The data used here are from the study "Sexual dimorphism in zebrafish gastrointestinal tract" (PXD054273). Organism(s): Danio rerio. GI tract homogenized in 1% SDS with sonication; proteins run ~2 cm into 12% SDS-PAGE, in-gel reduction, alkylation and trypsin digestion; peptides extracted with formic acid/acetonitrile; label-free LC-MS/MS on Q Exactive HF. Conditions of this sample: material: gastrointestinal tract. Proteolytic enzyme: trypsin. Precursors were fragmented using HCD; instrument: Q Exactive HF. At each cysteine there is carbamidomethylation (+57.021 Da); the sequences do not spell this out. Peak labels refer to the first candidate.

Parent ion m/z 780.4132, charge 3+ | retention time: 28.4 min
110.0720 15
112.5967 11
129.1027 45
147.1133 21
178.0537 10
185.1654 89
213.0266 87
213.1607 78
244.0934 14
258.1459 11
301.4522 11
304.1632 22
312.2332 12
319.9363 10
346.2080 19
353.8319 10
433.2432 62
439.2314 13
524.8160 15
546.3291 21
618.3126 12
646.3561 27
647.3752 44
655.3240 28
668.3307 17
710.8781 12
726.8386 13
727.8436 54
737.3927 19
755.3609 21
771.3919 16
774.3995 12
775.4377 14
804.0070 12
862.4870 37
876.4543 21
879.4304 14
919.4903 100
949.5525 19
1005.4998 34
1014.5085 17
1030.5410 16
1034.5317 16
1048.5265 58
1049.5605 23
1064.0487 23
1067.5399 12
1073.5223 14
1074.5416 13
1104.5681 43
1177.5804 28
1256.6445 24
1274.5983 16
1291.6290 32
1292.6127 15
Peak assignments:
ion	m/z
y1 +K	147.1133
y3 +AQ	346.2080
y4 +S	433.2432
y5 +I	546.3291
y6 +T	647.3752
y7 +Q	775.4377
y9 +GS	919.4903
y10 +E	1048.5265
y11 +E	1177.5804
y12 +N	1291.6290
y19++	1014.5085
y20++ +V	1064.0487
b2 +VL	213.1607
b3 +V	312.2332
b9	949.5525
b10++ +V	524.8160
b12++ +NE	646.3561
b13++ +E	710.8781
y1-H2O	129.1027
y2-NH3	258.1459
y12-NH3	1274.5983
y19-H2O++	1005.4998
a2	185.1654
precursor-H2O+++	774.3995
NE internal	244.0934
immonium H	110.0720
Assignment: VLVGKHDLSVNEEGSQTISAQK (secure)
Molecular formula: C99H167N29O36
Calculated monoisotopic mass: 2338.2129 Da
Intensity explained: 58%
From protein: Elastase 3 like isoform X1 (ela3l, A0A8M9QDY3)